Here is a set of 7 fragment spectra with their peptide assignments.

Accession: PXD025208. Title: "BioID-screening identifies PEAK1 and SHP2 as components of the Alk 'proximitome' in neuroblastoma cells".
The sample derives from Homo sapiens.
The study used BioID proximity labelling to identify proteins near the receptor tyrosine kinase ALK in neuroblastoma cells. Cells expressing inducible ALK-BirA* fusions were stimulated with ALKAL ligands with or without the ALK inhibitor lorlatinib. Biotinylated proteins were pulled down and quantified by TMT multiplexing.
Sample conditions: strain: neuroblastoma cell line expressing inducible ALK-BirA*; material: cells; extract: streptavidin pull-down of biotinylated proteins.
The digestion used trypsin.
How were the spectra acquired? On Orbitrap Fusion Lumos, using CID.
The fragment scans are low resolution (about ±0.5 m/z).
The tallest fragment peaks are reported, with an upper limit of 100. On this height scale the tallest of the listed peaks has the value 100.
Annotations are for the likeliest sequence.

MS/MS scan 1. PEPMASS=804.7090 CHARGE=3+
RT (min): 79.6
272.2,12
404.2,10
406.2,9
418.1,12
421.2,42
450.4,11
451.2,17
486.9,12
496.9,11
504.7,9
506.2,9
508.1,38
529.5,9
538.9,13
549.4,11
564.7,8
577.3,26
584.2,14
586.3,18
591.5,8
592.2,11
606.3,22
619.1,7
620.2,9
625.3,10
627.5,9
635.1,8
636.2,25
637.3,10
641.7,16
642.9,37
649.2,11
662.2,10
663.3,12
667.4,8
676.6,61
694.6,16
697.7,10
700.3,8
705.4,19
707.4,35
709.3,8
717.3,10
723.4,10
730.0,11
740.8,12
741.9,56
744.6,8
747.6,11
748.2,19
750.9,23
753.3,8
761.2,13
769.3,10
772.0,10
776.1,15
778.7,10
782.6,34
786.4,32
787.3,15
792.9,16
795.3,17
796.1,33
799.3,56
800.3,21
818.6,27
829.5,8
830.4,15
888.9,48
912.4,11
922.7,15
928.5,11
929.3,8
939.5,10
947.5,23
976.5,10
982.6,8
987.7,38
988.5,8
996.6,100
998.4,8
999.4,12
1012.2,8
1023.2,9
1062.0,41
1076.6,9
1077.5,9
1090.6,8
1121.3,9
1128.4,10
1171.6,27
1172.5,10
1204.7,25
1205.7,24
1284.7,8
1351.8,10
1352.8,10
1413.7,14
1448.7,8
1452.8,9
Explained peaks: [(272.2, "y2 +PR"), (421.2, "y3 +C(+45.99)"), (508.1, "y4 +S"), (636.2, "y5 +Q"), (799.3, "y6 +Y"), (912.4, "y7 +L"), (999.4, "y8 +S"), (564.7, "y9++ +E"), (506.2, "b2 +(+304.21)-NS"), (620.2, "b3 +N"), (1171.6, "b8"), (1284.7, "b9 +L"), (642.9, "b9++"), (1413.7, "b10 +E"), (707.4, "b10++"), (750.9, "b11++ +S"), (888.9, "b13++ +LY"), (996.6, "b15++ +QS"), (741.9, "b11-H2O++"), (987.7, "b15-H2O++"), (1062.0, "b16-H2O++"), (637.3, "y5 13C"), (800.3, "y6 13C"), (1172.5, "b8 13C")]
Peptide: (+304.21)-NSNVDSSYLESLYQSC(+45.99)PR
Probability: 99%
Mass error: -0.3 ppm
Species: Homo sapiens

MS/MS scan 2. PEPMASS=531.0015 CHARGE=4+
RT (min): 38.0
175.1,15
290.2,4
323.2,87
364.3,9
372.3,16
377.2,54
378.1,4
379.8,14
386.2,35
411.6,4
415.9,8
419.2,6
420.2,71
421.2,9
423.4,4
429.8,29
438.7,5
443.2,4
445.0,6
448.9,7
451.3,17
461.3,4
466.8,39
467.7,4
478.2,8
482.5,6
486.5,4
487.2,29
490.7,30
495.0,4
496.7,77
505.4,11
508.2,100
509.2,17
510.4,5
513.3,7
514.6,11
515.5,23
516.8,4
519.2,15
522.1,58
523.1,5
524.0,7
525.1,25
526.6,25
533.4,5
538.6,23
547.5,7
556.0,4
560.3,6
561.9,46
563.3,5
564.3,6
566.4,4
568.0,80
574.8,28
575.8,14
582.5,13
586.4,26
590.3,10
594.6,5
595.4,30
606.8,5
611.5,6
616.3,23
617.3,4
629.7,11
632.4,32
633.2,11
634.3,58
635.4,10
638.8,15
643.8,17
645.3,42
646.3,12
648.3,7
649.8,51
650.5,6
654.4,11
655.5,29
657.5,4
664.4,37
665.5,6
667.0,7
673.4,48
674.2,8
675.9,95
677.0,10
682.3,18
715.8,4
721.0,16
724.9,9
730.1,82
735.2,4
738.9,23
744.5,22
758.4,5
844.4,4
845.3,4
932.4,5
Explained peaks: [(175.1, "y1 +R"), (290.2, "y2 +D"), (377.2, "y3 +S"), (508.2, "y4 +M"), (645.3, "y5 +H"), (323.2, "y5++"), (758.4, "y6 +L"), (379.8, "y6++"), (932.4, "y8 +SS"), (466.8, "y8++"), (574.8, "y10++ +SE"), (632.4, "y11++ +D"), (675.9, "y12++ +S"), (744.5, "y13++ +H"), (496.7, "y13+++"), (568.0, "y15+++ +LT"), (420.2, "b1 +(+304.21)-D"), (533.4, "b2 +L"), (634.3, "b3 +T"), (386.2, "b4++ +H"), (429.8, "b5++ +S"), (487.2, "b6++ +D"), (595.4, "b8++ +SE"), (638.8, "b9++ +S"), (682.3, "b10++ +S"), (738.9, "b11++ +L"), (649.8, "b15+++"), (586.4, "b8-H2O++"), (673.4, "b10-H2O++"), (730.1, "b11-H2O++"), (505.4, "a2"), (526.6, "p-H2O++++"), (378.1, "y3 13C"), (421.2, "b1 13C"), (509.2, "y4 13C"), (635.4, "b3 13C"), (646.3, "y5 13C")]
Peptide: (+304.21)-DLTHSDSESSLHMSDR
Probability: 99%
Mass error: +0.2 ppm
Species: Homo sapiens

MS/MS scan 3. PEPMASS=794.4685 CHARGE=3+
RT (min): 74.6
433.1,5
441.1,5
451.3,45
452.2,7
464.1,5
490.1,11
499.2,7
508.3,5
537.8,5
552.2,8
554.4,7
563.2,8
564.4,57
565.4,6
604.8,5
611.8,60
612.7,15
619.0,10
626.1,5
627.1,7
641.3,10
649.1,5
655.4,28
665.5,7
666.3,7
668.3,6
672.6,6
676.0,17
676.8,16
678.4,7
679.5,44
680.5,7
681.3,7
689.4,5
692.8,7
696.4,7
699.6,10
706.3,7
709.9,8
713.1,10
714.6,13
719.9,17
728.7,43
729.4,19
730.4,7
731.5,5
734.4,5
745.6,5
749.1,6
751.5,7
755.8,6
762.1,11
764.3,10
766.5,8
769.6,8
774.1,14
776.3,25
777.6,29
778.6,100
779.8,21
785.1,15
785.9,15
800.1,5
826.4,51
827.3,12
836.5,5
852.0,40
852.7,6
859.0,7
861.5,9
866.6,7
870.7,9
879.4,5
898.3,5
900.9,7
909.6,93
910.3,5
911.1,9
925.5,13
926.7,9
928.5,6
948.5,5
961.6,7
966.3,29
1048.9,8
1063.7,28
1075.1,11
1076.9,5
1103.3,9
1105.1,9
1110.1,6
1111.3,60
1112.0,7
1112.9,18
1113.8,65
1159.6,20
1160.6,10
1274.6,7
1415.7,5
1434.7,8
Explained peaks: [(451.3, "y1 +K(+304.21)"), (564.4, "y2 +I"), (679.5, "y3 +D"), (826.4, "y4 +F"), (925.5, "y5 +V"), (1159.6, "y7 +SF"), (1274.6, "y8 +D"), (866.6, "b2 +(+304.21)-K(+304.21)E"), (611.8, "b5++ +LQD"), (655.4, "b6++ +S"), (728.7, "b7++ +F"), (778.6, "b8++ +V"), (852.0, "b9++ +F"), (909.6, "b10++ +D"), (966.3, "b11++ +I"), (961.6, "b3-H2O"), (719.9, "b7-H2O++"), (452.2, "y1 13C"), (565.4, "y2 13C"), (680.5, "y3 13C"), (827.3, "y4 13C"), (926.7, "y5 13C"), (1160.6, "y7 13C")]
Peptide: (+304.21)-K(+304.21)ELQDSFVFDIK(+304.21)
Probability: 99%
Mass error: +0.5 ppm
Species: Homo sapiens

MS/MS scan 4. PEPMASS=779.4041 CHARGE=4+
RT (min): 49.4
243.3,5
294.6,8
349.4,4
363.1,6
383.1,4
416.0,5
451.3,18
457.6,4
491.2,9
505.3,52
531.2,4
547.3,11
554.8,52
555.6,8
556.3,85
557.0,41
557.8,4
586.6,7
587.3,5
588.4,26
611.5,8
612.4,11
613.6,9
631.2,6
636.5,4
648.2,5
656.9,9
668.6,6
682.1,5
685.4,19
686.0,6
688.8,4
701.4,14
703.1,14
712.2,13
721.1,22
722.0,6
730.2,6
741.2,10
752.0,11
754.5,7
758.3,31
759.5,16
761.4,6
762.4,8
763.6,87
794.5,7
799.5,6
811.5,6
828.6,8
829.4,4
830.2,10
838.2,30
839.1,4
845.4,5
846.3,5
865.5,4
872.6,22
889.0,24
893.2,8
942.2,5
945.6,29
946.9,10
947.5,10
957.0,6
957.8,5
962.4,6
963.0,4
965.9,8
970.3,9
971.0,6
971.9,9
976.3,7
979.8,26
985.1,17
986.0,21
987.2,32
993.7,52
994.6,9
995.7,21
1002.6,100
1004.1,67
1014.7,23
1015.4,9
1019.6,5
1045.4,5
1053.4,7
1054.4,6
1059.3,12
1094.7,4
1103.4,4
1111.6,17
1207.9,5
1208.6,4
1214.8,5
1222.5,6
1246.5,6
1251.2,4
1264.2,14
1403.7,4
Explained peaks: [(451.3, "y1 +K(+304.21)"), (588.4, "y2 +H"), (294.6, "y2++"), (701.4, "y3 +L"), (1014.7, "y6 +PSE"), (1111.6, "y7 +P"), (556.3, "y7++"), (613.6, "y8++ +N"), (656.9, "y9++ +S"), (1004.1, "y15++"), (758.3, "b5"), (872.6, "b7 +GG"), (505.3, "b8++ +H"), (554.8, "b9++ +V"), (685.4, "b11++ +NM(+15.99)"), (794.5, "b13++ +AF"), (945.6, "b16++ +SQS"), (1002.6, "b17++ +N"), (1264.2, "b22++"), (889.0, "b23+++ +H"), (1094.7, "y7-NH3"), (611.5, "b4-H2O"), (893.2, "b15-H2O++"), (993.7, "b17-H2O++"), (721.1, "b12++ or y10++"), (838.2, "y12++ or b14++"), (759.5, "b5 13C")]
Peptide: (+304.21)-GPAVEGGHVNM(+15.99)AFSQSNPPSELHK(+304.21)
Probability: 99%
Mass error: +0.7 ppm
Species: Homo sapiens

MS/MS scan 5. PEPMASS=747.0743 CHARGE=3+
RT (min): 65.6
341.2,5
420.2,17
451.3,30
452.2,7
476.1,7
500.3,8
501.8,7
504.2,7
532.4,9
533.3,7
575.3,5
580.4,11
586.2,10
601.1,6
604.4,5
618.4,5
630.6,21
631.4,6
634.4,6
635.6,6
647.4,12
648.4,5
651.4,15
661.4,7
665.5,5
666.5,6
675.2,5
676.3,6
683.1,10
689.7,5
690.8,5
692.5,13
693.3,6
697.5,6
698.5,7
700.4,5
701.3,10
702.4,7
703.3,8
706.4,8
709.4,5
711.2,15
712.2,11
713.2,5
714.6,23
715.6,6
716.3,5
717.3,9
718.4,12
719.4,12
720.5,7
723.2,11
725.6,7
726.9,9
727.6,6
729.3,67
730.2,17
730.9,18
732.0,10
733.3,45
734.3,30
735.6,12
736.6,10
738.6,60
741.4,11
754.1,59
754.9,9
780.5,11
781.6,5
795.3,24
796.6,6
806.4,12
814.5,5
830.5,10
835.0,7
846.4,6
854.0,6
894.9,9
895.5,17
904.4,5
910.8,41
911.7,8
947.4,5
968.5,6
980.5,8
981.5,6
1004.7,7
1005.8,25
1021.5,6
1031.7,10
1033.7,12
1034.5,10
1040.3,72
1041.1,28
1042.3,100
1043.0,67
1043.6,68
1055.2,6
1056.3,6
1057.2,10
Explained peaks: [(451.3, "y1 +K(+304.21)"), (580.4, "y2 +E"), (651.4, "y3 +A"), (780.5, "y4 +E"), (980.5, "y6 +AE"), (697.5, "y9++ +RQE"), (754.1, "y10++ +L"), (854.0, "y12++ +AE"), (910.8, "y13++ +I"), (420.2, "b1 +(+304.21)-D"), (604.4, "b3 +IA"), (733.3, "b4 +E"), (846.4, "b5 +L"), (630.6, "b8++ +RQE"), (795.3, "b11++ +AEE"), (830.5, "b12++ +A"), (894.9, "b13++ +E"), (741.4, "p-H2O+++"), (452.2, "y1 13C"), (781.6, "y4 13C"), (981.5, "y6 13C")]
Peptide: (+304.21)-DIAELRQEAEEAEK(+304.21)
Probability: 99%
Mass error: +1.0 ppm
Species: Homo sapiens

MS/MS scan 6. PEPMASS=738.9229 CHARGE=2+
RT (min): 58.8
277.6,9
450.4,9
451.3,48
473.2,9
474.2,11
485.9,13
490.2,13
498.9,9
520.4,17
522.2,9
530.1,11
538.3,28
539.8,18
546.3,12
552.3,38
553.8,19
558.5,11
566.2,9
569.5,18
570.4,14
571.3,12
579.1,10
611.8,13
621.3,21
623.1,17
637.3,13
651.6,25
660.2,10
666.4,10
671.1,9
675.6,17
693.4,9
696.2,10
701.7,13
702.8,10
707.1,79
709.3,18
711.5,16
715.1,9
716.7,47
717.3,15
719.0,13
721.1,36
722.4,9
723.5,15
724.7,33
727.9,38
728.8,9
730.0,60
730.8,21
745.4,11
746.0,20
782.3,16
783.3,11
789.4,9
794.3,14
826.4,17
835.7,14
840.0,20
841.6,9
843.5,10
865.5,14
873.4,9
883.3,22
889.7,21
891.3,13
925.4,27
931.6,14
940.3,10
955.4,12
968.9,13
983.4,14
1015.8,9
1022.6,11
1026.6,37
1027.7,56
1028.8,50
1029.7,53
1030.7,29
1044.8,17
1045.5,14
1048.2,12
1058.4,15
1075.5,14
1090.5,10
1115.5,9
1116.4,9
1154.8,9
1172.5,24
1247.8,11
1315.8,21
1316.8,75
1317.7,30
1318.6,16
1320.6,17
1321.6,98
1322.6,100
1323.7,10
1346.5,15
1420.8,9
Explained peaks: [(451.3, "y1 +K(+304.21)"), (552.3, "y2 +T"), (782.3, "y4 +MV"), (1058.4, "y6 +FE"), (1115.5, "y7 +G"), (558.5, "y7++"), (566.2, "b3 +(+304.21)-GGF"), (826.4, "b5 +EM"), (925.4, "b6 +V"), (1026.6, "b7 +T"), (538.3, "a3"), (730.0, "p-H2O++")]
Peptide: (+304.21)-GGFEMVTK(+304.21)
Probability: 90%
Mass error: +0.6 ppm
Species: Homo sapiens

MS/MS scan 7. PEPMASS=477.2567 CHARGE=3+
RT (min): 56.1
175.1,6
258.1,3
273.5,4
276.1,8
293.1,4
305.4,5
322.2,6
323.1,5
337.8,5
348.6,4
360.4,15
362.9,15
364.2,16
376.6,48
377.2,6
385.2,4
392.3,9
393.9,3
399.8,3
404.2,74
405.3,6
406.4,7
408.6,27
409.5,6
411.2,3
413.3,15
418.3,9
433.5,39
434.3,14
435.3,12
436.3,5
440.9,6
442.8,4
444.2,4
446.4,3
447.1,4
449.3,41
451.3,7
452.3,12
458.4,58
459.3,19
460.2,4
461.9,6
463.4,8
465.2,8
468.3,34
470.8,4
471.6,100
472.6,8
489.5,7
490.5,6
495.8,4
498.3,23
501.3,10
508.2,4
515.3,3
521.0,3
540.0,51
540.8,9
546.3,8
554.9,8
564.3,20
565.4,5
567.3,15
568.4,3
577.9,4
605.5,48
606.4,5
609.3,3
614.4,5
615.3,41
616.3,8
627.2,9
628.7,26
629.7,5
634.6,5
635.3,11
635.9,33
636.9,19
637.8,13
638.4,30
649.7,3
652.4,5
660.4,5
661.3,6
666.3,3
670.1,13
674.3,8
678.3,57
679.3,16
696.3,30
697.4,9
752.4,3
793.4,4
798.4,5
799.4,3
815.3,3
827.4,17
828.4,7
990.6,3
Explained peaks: [(175.1, "y1 +R"), (322.2, "y2 +F"), (564.3, "y4 +EL"), (678.3, "y5 +N"), (815.3, "y6 +H"), (408.6, "y6++"), (452.3, "b1 +(+304.21)-F"), (615.3, "b2 +Y"), (752.4, "b3 +H"), (376.6, "b3++"), (433.5, "b4++ +N"), (498.3, "b5++ +E"), (554.9, "b6++ +L"), (628.7, "b7++ +F"), (418.3, "y3-NH3"), (471.6, "p-H2O+++"), (565.4, "y4 13C"), (616.3, "b2 13C"), (679.3, "y5 13C")]
Peptide: (+304.21)-FYHNELFR
Probability: 99%
Mass error: +0.6 ppm
Species: Homo sapiens